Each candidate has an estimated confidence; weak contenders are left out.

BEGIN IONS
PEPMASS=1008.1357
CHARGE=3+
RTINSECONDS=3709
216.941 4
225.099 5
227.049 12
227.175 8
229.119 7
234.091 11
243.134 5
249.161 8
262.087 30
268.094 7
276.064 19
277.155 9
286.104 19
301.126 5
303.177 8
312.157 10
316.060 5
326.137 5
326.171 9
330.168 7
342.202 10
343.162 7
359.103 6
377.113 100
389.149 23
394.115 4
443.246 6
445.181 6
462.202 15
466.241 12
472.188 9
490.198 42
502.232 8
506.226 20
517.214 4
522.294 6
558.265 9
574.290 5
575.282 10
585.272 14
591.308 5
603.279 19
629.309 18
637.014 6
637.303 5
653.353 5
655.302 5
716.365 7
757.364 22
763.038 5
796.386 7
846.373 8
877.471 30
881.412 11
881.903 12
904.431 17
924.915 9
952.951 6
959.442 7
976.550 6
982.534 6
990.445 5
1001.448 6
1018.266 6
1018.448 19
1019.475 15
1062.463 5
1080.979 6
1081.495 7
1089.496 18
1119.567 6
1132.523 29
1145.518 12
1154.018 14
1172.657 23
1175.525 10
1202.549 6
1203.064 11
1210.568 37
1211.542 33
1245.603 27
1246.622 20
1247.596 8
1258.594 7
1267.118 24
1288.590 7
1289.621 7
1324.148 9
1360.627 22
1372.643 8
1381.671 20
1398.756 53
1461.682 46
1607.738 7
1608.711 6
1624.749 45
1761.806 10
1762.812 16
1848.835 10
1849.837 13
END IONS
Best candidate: TC[+57.0215]DLLLESIESHYTDLNNFQYYQR (99%)
Chemical formula: C133H196N34O45S
Share of listed intensity explained: 60%
Labelled peaks: y2 (303.177) | y3 (466.241) | y4 (629.309) | y5 (757.364) | y6 (904.431) | y8 (1132.523) | y9 (1245.603) | y10 (1360.627) | y11 (1461.682) | y12 (1624.749) | y13 (1761.806) | y13^2 (881.412) | y14 (1848.835) | y14^2 (924.915) | y17^2 (1089.496) | y18^2 (1154.018) | y19^2 (1210.568) | y20^2 (1267.118) | b2 (262.087) | b3 (377.113) | b4 (490.198) | b5 (603.279) | b6 (716.365) | y7-NH3 (1001.448) | y12-NH3 (1607.738) | y17-NH3^2 (1080.979) | y18-NH3^2 (1145.518) | y20-NH3^2 (1258.594) | y22-NH3^2 (1372.643) | b3-H2O (359.103) | b4-H2O (472.188) | b5-H2O (585.272) | a2 (234.091) | a4 (462.202) | internal SH (225.099) | internal LL (227.175) | internal DL (229.119) | internal LE (243.134) | internal C[+57.0215]D (276.064) | internal LES-H2O (312.157) | internal LES (330.168) | internal DLL (342.202) | internal DLN (343.162) | internal C[+57.0215]DL (389.149) | internal C[+57.0215]DLL (502.232) | y13 13C (1762.812) | y14 13C (1849.837)

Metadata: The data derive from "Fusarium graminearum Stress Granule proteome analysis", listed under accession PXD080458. Sample source (organism): Fusarium graminearum. The sample: extract: stress granule-enriched fraction. The peptides result from digestion with trypsin. Instrument: Q Exactive.